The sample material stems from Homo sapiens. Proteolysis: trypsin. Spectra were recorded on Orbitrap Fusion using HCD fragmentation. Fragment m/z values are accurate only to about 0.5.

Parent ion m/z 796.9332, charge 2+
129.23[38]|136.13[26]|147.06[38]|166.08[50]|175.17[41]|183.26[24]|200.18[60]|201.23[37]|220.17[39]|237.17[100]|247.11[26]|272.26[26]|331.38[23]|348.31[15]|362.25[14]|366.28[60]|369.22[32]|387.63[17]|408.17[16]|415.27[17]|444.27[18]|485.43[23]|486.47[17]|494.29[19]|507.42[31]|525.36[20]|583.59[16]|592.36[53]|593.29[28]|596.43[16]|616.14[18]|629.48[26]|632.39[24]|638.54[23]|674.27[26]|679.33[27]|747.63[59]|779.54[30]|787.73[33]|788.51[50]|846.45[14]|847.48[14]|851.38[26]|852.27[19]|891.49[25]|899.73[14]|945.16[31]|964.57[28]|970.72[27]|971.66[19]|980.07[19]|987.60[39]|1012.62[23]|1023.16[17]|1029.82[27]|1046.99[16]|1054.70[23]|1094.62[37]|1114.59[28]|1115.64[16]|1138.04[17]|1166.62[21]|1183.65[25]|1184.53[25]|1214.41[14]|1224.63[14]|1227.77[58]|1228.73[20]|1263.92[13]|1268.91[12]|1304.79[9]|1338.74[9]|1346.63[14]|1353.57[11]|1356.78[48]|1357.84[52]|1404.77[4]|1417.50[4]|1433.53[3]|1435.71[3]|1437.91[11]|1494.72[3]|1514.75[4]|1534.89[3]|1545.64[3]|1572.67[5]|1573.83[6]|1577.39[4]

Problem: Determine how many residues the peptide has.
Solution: 13 amino acid residues.

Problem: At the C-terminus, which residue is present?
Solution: Residue: arginine (R).

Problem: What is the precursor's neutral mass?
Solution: 1591.852 Da, calculated as (m/z − 1.00728) × 2.

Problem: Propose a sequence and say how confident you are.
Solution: FVYPVPYTTRPPR, probability 99%

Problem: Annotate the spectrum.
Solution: y(1) +R = 175.17, y(2) +P = 272.26, y(3) +P = 369.22, y(4) +R = 525.36, y(8) = 987.60, y(8)²⁺ = 494.29, y(10) +PV = 1183.65, y(10)²⁺ = 592.36, y(11) +Y = 1346.63, b(2) +FV = 247.11, b(10) = 1224.63, y(10)-NH3 = 1166.62, b(11)-NH3 = 1304.79, b(4) or y(4)-H2O = 507.42, p-H2O²⁺ = 787.73, imm. Y = 136.13

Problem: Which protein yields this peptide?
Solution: 55 kDa erythrocyte membrane protein (MPP1, Q00013), residues 310 to 322.

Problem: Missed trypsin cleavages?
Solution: It has none.

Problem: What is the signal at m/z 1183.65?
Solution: That peak, m/z 1183.65, is y(10): the last 10 residues (PVPYTTRPPR), charge 1+.